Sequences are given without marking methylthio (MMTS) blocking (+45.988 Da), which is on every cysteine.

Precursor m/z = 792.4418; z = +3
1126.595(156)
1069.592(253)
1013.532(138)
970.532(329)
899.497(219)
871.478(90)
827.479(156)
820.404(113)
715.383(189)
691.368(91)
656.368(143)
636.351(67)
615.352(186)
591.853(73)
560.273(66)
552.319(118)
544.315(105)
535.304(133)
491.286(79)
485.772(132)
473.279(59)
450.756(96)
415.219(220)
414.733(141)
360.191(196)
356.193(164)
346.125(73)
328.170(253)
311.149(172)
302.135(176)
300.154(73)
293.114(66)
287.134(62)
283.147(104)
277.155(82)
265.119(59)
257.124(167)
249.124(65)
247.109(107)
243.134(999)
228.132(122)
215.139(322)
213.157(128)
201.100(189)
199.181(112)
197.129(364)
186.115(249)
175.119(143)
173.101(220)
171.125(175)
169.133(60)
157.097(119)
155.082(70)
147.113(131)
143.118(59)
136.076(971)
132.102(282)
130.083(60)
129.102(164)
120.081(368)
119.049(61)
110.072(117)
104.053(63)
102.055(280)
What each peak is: y1 +L (132.102); b2 +VG (157.097); b3 +A (228.132); b5 +GA (356.193); b7 +PV (552.319); b8 +Y (715.383); b10 +LA (899.497); b11 +A (970.532); b12 +V (1069.592); y2-H2O (243.134); a2 (129.102); int(GAGA) (257.124); int(TAE) (302.135); int(PVY) (360.191); int(LTAE) (415.219); int(PVYL) (473.279); int(PVYLA) (544.315); int(PVYLAA) (615.352); imm. E (102.055); imm. Y (136.076)
Candidate peptides:
1. VGAGAPVYLAAVLEYLTAEILEL (90%)
Molecular formula: C112H179N23O33; Error: +0.0 ppm; Matched intensity: 48%; Bond coverage: 9 of 22; Measured neutral mass: 2374.304 Da

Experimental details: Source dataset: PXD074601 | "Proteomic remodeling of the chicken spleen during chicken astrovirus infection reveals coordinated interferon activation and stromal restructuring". Species sampled: Gallus gallus. Sample conditions: strain: specific-pathogen-free White Leghorn; material: spleen; time: 4 days post-infection. Enzyme: trypsin. Note that the instrument was Q Exactive.